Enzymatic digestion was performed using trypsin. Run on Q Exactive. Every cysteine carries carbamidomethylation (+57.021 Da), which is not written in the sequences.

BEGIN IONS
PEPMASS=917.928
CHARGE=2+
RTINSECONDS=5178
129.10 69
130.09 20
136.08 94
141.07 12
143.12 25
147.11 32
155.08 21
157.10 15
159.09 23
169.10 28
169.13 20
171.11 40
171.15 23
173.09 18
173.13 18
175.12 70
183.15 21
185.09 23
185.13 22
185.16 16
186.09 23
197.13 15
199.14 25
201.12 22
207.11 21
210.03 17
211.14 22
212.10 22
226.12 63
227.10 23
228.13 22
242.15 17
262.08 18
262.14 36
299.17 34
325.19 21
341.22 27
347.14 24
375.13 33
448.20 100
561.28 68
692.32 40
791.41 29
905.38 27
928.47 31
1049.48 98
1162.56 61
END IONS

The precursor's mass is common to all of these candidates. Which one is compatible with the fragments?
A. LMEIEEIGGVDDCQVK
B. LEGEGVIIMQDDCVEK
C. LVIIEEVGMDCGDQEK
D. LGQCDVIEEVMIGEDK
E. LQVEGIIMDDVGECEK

Best fit: D

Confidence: 99%
Explained peaks: 129.10 is y1-H2O+; 130.09 is y1-NH3+; 143.12 is a2+; 147.11 is y1+; 171.11 is b2+; 262.14 is y2+; 299.17 is b3+; 375.13 is int. CDV; 448.20 is y4+; 561.28 is y5+; 692.32 is y6+; 1049.48 is y9+; 1162.56 is y10+